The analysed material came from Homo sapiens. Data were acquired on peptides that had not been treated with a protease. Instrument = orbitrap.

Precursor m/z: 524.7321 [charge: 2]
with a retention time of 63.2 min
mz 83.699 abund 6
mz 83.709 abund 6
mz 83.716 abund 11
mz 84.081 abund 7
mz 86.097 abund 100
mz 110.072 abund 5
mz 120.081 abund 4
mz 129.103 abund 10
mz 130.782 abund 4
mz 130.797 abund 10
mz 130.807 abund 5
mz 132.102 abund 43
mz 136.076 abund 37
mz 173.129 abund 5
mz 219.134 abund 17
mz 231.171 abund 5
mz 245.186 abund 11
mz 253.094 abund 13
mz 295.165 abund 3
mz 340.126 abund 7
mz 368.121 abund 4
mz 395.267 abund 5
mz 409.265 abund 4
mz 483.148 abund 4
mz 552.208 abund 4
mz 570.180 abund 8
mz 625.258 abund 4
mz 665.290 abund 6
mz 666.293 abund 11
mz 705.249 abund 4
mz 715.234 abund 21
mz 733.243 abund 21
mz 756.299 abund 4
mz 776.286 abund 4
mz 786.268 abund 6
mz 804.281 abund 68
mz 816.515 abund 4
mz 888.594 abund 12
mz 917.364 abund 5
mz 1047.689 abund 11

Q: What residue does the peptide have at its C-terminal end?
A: Leucine or isoleucine, L/I.

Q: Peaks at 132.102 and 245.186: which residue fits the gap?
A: A difference of 113.084 is observed; it matches leucine or isoleucine (L/I), residue mass 113.084.

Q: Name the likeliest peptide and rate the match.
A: DHDFSSDLL
Confidence in the match: almost certain
Other candidates: none in contention

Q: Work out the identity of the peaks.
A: 86.097 [L/I immonium], 110.072 [H immonium], 120.081 [F immonium], 132.102 [y1], 245.186 [y2], 253.094 [b2], 340.126 [a3], 368.121 [b3], 776.286 [a7], 786.268 [b7-H2O], 804.281 [b7], 917.364 [b8]

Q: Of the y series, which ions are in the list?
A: y1 and y2.

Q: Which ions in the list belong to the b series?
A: b2, b3, b7 and b8.